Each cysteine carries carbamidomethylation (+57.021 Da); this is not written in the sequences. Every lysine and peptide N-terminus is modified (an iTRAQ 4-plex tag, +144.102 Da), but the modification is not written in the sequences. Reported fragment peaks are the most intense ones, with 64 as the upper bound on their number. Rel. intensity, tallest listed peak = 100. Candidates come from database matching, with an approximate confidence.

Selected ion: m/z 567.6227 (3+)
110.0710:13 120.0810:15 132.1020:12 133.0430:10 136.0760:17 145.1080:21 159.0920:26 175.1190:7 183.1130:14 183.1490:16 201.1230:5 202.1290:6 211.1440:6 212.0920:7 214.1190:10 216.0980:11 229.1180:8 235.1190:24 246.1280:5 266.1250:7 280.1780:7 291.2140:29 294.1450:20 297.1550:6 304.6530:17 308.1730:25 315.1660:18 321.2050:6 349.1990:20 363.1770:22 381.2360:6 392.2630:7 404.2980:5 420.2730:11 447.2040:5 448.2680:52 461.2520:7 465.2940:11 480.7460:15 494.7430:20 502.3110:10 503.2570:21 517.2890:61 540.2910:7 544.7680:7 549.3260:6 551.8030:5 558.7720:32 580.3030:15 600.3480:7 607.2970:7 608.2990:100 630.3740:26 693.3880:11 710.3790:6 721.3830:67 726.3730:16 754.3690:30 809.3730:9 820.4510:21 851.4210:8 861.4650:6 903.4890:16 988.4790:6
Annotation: 132.1020 -> y1, 308.1730 -> b1, 754.3690 -> b4, 851.4210 -> b5, 988.4790 -> b6, 494.7430 -> b6++, 558.7720 -> b7++, 607.2970 -> b8++, 229.1180 -> y2-NH3, 280.1780 -> a1, 540.2910 -> a3, 726.3730 -> a4, 363.1770 -> int(PHQ), 447.2040 -> int(PYW), 809.3730 -> int(PYWPHQ), 110.0710 -> immonium H, 136.0760 -> immonium Y, 159.0920 -> immonium W, 145.1080 -> cleaved tag
Best candidate: YPYWPHQPIENL (confidence 0.99)
Monoisotopic mass: 1699.8480 Da
Organism: Mus musculus

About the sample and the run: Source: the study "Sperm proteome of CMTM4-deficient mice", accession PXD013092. Material from Mus musculus was analysed. Sample details: material: sperm; itraq mix: Cmtm4 knockout and wild type. Enzymatic digestion was performed using trypsin. The instrument was Q Exactive.